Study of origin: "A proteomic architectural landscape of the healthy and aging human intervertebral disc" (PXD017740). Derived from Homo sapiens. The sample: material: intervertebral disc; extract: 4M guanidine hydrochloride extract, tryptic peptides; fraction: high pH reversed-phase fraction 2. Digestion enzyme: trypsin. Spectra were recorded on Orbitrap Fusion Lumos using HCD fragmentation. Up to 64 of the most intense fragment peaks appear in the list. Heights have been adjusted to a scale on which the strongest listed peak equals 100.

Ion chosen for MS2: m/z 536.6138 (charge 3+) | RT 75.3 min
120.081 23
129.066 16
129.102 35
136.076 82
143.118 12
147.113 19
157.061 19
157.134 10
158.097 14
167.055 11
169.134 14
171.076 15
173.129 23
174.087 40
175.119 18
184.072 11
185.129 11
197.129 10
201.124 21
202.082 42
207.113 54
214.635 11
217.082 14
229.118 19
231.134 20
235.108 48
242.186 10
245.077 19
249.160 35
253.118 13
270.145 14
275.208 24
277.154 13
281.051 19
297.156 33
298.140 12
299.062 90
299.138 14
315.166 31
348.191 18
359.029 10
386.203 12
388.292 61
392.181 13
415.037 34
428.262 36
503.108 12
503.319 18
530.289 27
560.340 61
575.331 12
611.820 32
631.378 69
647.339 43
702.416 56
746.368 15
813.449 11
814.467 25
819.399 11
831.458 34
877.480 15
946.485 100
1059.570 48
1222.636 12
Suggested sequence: NSIAYLDEAAGN(deam)LKK
How sure: confident
Modifications: deamidation on N12
Theoretical neutral mass: 1606.8203 Da
Bond coverage: 13 of 14
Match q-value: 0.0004
Observed mass: 1606.820 Da
Fragment annotation: 147.113 [y1], 275.208 [y2], 388.292 [y3], 503.319 [y4], 560.340 [y5], 631.378 [y6], 702.416 [y7], 831.458 [y8], 946.485 [y9], 1059.570 [y10], 530.289 [y10++], 1222.636 [y11], 611.820 [y11++], 647.339 [y12++], 202.082 [b2], 315.166 [b3], 386.203 [b4], 129.102 [y1-H2O], 813.449 [y8-H2O], 184.072 [b2-H2O], 297.156 [b3-H2O], 298.140 [b3-NH3], 174.087 [a2], 129.066 [internal AG], 157.134 [internal IA-CO], 173.129 [internal SI-CO], 185.129 [internal IA], 201.124 [internal SI], 207.113 [internal AY-CO], 217.082 [internal DE-CO], 229.118 [internal LD], 235.108 [internal AY], 242.186 [internal LK], 245.077 [internal DE], 249.160 [internal YL-CO], 277.154 [internal YL], 348.191 [internal IAY], 392.181 [internal YLD], 136.076 [immonium Y]